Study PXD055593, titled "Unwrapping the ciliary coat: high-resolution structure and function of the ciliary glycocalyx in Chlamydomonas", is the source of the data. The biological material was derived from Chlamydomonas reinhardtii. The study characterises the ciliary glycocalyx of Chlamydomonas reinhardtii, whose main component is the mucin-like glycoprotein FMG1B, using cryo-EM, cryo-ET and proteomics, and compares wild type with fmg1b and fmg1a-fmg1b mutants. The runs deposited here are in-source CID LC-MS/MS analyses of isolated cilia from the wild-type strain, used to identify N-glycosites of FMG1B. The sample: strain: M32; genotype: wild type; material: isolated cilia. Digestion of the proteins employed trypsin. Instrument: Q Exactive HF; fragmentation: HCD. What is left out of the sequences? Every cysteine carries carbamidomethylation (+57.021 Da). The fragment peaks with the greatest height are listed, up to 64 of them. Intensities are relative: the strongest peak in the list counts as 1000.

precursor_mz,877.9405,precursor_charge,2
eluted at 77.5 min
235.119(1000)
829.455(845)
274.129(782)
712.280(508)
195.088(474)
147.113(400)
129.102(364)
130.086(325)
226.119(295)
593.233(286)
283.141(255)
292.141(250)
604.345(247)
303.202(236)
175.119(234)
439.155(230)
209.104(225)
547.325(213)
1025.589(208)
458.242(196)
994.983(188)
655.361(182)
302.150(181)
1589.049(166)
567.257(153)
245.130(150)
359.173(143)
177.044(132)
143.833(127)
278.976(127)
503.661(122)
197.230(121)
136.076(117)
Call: HPGHADDPVPQGPFGVK
ID confidence: high, 99%
PTMs: none; Monoisotopic mass: 1753.8536 Da; Precursor error: +7.3 ppm; Explained intensity: 80%; Protein match: EFHB C-terminal EF-hand domain-containing protein (CHLRE_18g749947v5, A0A2K3CNK8); Location: 53-69; Organism: Chlamydomonas reinhardtii; Residues whose order the peaks leave open: H1-P2, H4-V9, P10-Q11, P13-F14, G15-V16
Matched peaks: [(129.102, "y1-H2O"), (130.086, "y1-NH3"), (147.113, "y1"), (195.088, "int(GH)"), (209.104, "int(HA)"), (226.119, "int(PQ)"), (235.119, "b2"), (245.130, "int(PF)"), (274.129, "b3-H2O"), (283.141, "int(PQG)"), (292.141, "b3"), (302.150, "int(GPF)"), (303.202, "y3"), (359.173, "int(GPFG)"), (439.155, "int(HADD)"), (547.325, "y5"), (567.257, "b11-H2O++"), (593.233, "int(PGHADD)"), (604.345, "y6"), (712.280, "b7-H2O"), (829.455, "y8")]